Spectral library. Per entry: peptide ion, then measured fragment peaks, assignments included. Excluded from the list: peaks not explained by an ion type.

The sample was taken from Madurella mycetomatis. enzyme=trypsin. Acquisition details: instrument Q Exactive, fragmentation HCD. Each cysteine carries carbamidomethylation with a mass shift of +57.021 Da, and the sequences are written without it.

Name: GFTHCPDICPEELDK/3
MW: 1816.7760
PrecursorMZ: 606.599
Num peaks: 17
147.1124 29 y1
177.1022 35 a2
244.1294 24 y2-18
262.1404 37 y2
356.1451 80 PEE internal
365.6847 24 y6^2+
373.1167 19 CPD internal
375.2229 18 y3
415.2068 20 a4
443.2045 20 b4
486.2513 18 y4-18
504.2647 28 y4
584.2570 30 PEELD internal
603.2330 53 b5
633.3068 20 y5
730.3630 100 y6
815.3111 56 b7
Certainty: 99%

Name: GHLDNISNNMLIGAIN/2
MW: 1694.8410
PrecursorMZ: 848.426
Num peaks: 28
157.1336 22 AI-28 internal
167.0935 17 a2
171.1128 26 IG internal
185.1291 15 AI internal
195.0877 58 b2
201.1228 12 IS internal
202.0824 11 SN internal
228.1328 17 y2-18
229.0933 18 NN internal
229.1173 21 y2-17
242.1503 67 IGA internal
246.1445 48 y2
308.1705 14 b3
316.1252 25 SNN internal
423.1981 22 b4
483.2274 46 b9^2+
537.2414 46 b5
548.7441 36 b10^2+
605.2980 15 b11^2+
622.3279 15 a6
633.2986 17 b6-17
650.3271 78 b6
737.3636 15 b7
948.4197 26 b9-17
965.4476 89 b9
1079.4543 30 b10-17
1096.4924 100 b10
1209.5520 55 b11
Certainty: 99%